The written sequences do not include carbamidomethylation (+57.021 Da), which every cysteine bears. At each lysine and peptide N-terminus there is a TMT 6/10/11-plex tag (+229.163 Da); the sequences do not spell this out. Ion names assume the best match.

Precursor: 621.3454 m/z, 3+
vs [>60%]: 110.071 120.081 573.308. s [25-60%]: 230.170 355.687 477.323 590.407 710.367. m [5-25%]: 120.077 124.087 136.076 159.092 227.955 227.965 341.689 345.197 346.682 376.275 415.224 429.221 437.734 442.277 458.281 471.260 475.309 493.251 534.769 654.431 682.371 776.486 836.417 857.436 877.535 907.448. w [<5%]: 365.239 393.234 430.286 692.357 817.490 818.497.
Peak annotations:
mz,ion
376.275,y1
477.323,y2
590.407,y3
776.486,y4
877.535,y5
345.197,b1
458.281,b2
573.308,b3
710.367,b4
355.687,b4++
857.436,b5
429.221,b5++
493.251,b6++
692.357,b4-H2O
346.682,b4-H2O++
534.769,b7-H2O++
430.286,a2
682.371,a4
110.071,imm(H)
120.081,imm(F)
159.092,imm(W)
230.170,intact tag
Sequence: DLDHFQTWLTK [0.99]
Formula: C81[13C]8H134N18[15N]2O23
Theoretical neutral mass: 1861.0140 Da
Precursor error: +0.2 ppm
Bond coverage: 10 of 10
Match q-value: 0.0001
Species: Drosophila melanogaster
Order not shown by the fragments: none

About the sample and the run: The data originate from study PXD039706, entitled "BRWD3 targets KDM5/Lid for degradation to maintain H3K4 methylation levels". The biological material was derived from Drosophila melanogaster. 18-24 h embryos lysed in NP40 buffer; anti-HA magnetic bead IP; methanol/chloroform precipitation, trypsin digestion, TMT10plex labelling, pooled; MudPIT (C18/SCX) nanoLC-MS/MS with data-dependent HCD on Orbitrap. Experimental condition: material: embryos; time: 18-24 h after egg laying; extract: anti-HA immunoprecipitation; mixed conditions: BRWD3-HA IP and Oregon-R control IP, 3 replicates each. Proteins were subjected to digestion with trypsin. Spectra from Orbitrap Fusion, fragmentation method HCD.